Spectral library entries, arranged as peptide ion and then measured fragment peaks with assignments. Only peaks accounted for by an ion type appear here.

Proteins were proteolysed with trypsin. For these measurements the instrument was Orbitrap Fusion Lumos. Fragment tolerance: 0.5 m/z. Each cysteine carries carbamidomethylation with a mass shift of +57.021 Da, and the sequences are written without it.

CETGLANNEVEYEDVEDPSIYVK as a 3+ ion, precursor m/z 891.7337
706.4/100 (y6)
950.5/62 (y8)
1164.7/56 (y10)
989.5/42 (b9)
821.5/36 (y7)
409.3/31 (y3)
972.5/30 (b9-NH3)
1293.7/27 (y11)
1456.8/26 (y12)
1217.5/23 (b11)
1049.6/22 (y9)
561.3/20 (b5)
495.3/18 (b9++)
1585.8/17 (y13)
1071.6/16 (b10-NH3)
860.5/14 (b8)
1088.5/13 (b10)
746.4/13 (b7)
632.3/12 (b6)
533.3/11 (a5)
609.4/11 (y5)
246.2/9 (y2)
1624.7/9 (b14)
614.3/9 (b6-H2O)
1146.7/9 (y10-H2O)
290.2/9 (b2)
522.5/9 (y4)
448.3/8 (b4)
391.2/7 (b3)
862.5/7 (b15++)
229.1/7 (y2-NH3)
1568.8/6 (y13-NH3)
932.5/6 (y8-H2O)
728.5/6 (b7-H2O)
373.2/6 (b3-H2O)
Probability correct: 99%

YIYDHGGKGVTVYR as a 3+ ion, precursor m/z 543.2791
676.6/100 (y12++)
733.1/26 (y13++)
249.2/21 (a2)
667.6/15 (y12-H2O++)
595.0/13 (y11++)
936.6/12 (y9)
694.4/11 (y6)
277.2/5 (b2)
879.6/4 (y8)
724.1/3 (y13-H2O++)
468.8/3 (y9++)
Probability correct: 99%